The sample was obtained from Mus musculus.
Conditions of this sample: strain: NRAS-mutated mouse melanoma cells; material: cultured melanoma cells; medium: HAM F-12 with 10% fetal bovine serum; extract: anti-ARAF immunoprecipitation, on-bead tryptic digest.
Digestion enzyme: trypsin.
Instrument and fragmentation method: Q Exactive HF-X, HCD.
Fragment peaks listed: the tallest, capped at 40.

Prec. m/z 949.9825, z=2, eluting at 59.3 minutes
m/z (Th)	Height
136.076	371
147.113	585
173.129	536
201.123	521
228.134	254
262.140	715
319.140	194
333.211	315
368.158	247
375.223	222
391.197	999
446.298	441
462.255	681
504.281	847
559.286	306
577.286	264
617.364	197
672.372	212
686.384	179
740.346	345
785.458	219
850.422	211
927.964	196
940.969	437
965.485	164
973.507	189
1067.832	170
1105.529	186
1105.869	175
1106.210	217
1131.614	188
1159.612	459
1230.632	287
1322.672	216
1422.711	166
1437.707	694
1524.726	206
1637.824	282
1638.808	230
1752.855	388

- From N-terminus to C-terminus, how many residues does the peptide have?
  Residue count: 17.

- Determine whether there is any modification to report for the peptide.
  No, none to report.

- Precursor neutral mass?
  First m/z − 1.00728, then × 2: 1897.950 Da.

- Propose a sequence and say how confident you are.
  TVVTVREGMSVYDSLDK, probability 99%

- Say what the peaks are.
  136.076 -> immonium Y | 147.113 -> y1+ | 173.129 -> a2+ | 201.123 -> b2+ | 262.140 -> y2+ | 375.223 -> y3+ | 462.255 -> y4+ | 577.286 -> y5+ | 740.346 -> y6+ | 785.458 -> b7+ | 940.969 -> precursor-H2O++ | 973.507 -> b9+ | 1131.614 -> a11+ | 1159.612 -> b11+ | 1322.672 -> b12+ | 1437.707 -> b13+ | 1524.726 -> b14+ | 1637.824 -> b15+ | 1752.855 -> b16+